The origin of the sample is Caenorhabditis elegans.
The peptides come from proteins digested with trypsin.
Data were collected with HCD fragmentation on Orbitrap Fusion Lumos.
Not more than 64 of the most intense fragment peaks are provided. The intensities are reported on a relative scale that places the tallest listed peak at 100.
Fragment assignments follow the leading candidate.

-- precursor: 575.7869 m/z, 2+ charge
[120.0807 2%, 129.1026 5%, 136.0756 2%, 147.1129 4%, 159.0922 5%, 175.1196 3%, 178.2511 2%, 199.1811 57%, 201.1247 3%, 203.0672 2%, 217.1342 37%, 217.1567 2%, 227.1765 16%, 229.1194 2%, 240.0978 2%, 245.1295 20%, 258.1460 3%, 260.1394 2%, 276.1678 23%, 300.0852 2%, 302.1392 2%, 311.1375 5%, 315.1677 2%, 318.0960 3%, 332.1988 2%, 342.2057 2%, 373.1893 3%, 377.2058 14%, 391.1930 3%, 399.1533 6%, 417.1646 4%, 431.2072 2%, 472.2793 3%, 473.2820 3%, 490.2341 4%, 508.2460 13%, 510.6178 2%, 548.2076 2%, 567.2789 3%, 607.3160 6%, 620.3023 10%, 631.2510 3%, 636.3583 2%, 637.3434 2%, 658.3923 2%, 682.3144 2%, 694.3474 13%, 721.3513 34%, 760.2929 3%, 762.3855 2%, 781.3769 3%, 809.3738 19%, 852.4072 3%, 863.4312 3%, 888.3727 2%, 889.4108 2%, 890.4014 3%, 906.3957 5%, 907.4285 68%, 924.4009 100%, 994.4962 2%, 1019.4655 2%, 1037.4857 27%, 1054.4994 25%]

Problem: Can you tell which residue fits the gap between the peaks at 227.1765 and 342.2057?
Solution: Subtraction gives 115.0292, which matches the residue mass of aspartate (D) (115.0269).

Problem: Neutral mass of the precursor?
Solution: In daltons, 1149.559, from (m/z − 1.00728) × 2.

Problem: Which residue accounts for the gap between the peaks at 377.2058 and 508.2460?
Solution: The observed gap, 131.0402, agrees with the residue mass of methionine (M), 131.0405.

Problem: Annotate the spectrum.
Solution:
m/z 147.1129: y1
m/z 377.2058: y3
m/z 508.2460: y4
m/z 607.3160: y5
m/z 694.3474: y6
m/z 809.3738: y7
m/z 924.4009: y8
m/z 1037.4857: y9
m/z 227.1765: b2
m/z 342.2057: b3
m/z 129.1026: y1-H2O
m/z 258.1460: y2-H2O
m/z 490.2341: y4-H2O
m/z 906.3957: y8-H2O
m/z 199.1811: a2
m/z 567.2789: parent-NH3^2
m/z 201.1247: int LD-CO
m/z 203.0672: int DS
m/z 229.1194: int LD
m/z 300.0852: int DDS-H2O
m/z 318.0960: int DDS
m/z 417.1646: int DDSV

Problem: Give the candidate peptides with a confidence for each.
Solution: LLDDSVMTEK - 0.99

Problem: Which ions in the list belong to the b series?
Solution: b2 and b3.

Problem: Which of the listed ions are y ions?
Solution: y1, y3, y4, y5, y6, y7, y8 and y9.

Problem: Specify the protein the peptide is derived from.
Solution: Proteasome subunit alpha type-4 (pas-3, Q9N599), residues 55 to 64.